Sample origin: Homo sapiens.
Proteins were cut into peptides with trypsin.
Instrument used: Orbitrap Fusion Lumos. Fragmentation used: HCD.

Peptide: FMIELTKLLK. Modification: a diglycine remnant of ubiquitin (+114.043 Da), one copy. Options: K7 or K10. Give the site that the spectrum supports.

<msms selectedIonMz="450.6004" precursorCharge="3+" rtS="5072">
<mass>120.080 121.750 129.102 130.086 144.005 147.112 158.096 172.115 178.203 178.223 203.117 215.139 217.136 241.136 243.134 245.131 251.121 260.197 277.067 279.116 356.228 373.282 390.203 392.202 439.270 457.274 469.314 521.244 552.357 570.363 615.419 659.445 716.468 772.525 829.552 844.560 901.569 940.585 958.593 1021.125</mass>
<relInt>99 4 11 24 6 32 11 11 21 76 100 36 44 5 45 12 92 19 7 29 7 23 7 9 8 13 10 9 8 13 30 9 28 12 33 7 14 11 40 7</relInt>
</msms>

FMIELTK(gg)LLK, with K7 as the site. A fit to y1 at 147.112, y2 at 260.197 and y3 at 373.282 is obtained with K7 and not with K10.

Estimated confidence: 0.99
Peaks accounted for: 147.11 is y1 +K, 260.20 is y2 +L, 373.28 is y3 +L, 615.42 is y4 +K(gg), 716.47 is y5 +T, 829.55 is y6 +L, 958.59 is y7 +E, 279.12 is b2 +FM, 392.20 is b3 +I, 521.24 is b4 +E, 129.10 is y1-H2O, 130.09 is y1-NH3, 940.59 is y7-H2O, 251.12 is a2, 215.14 is internal LT, 217.14 is internal MI-CO, 243.13 is internal IE, 245.13 is internal MI, 356.23 is internal K(gg)L, 469.31 is internal K(gg)LL, 570.36 is internal LTK(gg)L, 120.08 is Imm-F